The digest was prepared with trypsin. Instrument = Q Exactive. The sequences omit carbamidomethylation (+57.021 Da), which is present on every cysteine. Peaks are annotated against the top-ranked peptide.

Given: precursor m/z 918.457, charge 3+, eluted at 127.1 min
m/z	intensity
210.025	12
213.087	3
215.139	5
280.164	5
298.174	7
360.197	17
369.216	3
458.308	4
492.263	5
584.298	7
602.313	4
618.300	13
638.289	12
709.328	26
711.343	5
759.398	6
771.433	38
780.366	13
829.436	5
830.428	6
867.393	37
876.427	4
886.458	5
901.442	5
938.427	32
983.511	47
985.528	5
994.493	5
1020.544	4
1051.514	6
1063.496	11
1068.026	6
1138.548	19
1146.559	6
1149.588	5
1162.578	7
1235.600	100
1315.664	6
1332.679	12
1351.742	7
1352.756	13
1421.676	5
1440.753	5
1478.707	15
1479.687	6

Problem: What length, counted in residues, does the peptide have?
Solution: It contains 27 residues.

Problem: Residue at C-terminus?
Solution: R, that is, arginine.

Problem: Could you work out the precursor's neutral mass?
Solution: Computed: 2752.349 Da. Method: (m/z − 1.00728) × 3.

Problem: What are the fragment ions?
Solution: {"y3": 360.20, "y5": 638.29, "y6": 709.33, "y7": 780.37, "y8": 867.39, "y9": 938.43, "y10": 1051.51, "y11": 1138.55, "y12": 1235.60, "y12^2": 618.30, "y13": 1421.68, "y13^2": 711.34, "y14": 1478.71, "b6": 602.31, "b11": 1063.50, "b12": 1162.58, "b14": 1332.68, "b6-18": 584.30, "b14-17": 1315.66, "int PSL-18": 280.16, "int PSL": 298.17}

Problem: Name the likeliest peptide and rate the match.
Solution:
#1 TSVSNIFAAGDVIGWPSLASAAYDQGR (very strong, 99%)

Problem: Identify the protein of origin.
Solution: Soluble pyridine nucleotide transhydrogenase (sthA, P57112), residues 300 to 326.

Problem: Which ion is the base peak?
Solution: At m/z 1235.600: y12, corresponding to the last 12 residues (PSLASAAYDQGR), charge 1+.

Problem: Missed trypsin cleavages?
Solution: It has none.

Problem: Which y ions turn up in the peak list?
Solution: y3, y5, y6, y7, y8, y9, y10, y11, y12, y13 and y14.